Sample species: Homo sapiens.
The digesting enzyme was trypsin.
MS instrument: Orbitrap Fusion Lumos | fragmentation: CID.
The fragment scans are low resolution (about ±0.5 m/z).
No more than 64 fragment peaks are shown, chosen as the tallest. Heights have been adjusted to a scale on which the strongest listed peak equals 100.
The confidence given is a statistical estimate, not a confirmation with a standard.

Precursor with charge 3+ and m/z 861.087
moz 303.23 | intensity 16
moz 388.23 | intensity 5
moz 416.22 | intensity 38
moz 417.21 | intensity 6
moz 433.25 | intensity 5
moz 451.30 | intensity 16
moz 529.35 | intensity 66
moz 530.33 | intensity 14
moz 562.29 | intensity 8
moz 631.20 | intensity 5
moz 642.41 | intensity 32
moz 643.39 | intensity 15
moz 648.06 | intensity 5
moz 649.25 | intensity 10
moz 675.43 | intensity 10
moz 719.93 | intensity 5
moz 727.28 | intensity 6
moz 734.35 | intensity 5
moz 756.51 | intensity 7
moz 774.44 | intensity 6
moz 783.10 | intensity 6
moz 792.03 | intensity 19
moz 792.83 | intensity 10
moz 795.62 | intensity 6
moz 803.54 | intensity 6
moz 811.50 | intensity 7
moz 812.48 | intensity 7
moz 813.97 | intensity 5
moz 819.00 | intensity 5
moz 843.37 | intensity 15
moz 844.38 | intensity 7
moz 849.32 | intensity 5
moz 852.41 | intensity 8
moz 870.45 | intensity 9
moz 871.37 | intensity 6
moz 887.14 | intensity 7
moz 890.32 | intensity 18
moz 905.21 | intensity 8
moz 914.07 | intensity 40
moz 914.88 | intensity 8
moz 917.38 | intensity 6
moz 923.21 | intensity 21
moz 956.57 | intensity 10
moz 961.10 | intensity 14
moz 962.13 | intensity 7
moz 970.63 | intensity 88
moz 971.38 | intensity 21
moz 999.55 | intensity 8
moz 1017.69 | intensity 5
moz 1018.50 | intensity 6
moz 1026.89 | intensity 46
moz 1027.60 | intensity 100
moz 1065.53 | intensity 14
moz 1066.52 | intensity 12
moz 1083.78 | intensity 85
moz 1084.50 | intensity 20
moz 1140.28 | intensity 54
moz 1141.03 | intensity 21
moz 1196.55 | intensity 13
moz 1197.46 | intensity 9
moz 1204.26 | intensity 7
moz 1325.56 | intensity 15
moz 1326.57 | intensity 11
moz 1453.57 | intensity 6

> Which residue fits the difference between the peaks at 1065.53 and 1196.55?
A difference of 131.02 is observed; it matches methionine (M), residue mass 131.04.

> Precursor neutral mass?
(m/z − 1.00728) × 3 = 2580.239 Da.

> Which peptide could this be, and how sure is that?
(+304.21)-QWDSDEMEQEEDILLLQR (0.99)

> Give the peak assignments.
- b13++, 970.63
- b15++, 1083.78
- y4+, 529.35
- b16++, 1140.28
- b14++, 1026.89
- b12++, 914.07
- y3+, 416.22
- y5+, 642.41
- b10++, 792.03
- y2+, 303.23
- y5+ 13C, 643.39
- b8+, 1325.56
- y4+ 13C, 530.33
- b6+, 1065.53
- b7+, 1196.55
- b8+ 13C, 1326.57
- b7+ 13C, 1197.46
- y7+, 870.45
- y8+, 999.55
- b17++, 1204.26
- y3+ 13C, 417.21
- y7+ 13C, 871.37
- b9+, 1453.57
- b9++, 727.28
- b1+, 433.25
- b3+, 734.35

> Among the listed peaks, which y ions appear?
y2, y3, y4, y5, y7 and y8.